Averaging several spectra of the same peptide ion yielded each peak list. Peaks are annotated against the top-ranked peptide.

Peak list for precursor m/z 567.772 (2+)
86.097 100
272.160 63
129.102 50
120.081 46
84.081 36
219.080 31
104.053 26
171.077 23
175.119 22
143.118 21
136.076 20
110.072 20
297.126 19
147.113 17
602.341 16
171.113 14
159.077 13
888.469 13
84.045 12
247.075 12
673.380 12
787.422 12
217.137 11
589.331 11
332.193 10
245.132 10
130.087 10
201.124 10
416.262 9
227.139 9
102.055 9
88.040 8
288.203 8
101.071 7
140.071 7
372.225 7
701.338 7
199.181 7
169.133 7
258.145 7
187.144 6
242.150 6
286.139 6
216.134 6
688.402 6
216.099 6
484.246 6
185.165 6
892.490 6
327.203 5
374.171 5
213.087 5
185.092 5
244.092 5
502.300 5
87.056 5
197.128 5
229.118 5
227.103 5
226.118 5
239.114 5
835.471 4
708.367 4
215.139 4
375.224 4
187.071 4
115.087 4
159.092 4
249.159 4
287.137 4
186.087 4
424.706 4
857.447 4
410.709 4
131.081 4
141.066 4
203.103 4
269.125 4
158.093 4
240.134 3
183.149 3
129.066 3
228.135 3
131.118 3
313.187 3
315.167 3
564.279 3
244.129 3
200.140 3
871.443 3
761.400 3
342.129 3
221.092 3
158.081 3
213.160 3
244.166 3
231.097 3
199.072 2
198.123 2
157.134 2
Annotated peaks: y1 +R 175.119 | y2 +L 288.203 | y3 +Q 416.262 | y4 +W 602.341 | y5 +A 673.380 | y6 +N 787.422 | y7 +T 888.469 | b2 +DM 247.075 | y1-NH3 158.093 | y7-NH3 871.443 | a1 88.040 | a2 219.080 | internal TNA-H2O 269.125 | internal TNA 287.137 | imm. Q-NH3 84.045 | imm. L/I 86.097 | imm. N 87.056 | imm. Q 101.071 | imm. M 104.053 | imm. W 159.092
Leading candidate: DMTNAWQLR
Est. probability: 99%
Calculated mass: 1133.5288 Da; Matched intensity: 31%; Stretches of unproven order: D1-M2

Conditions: Organism(s): Escherichia coli. The peptide ions were fragmented by HCD.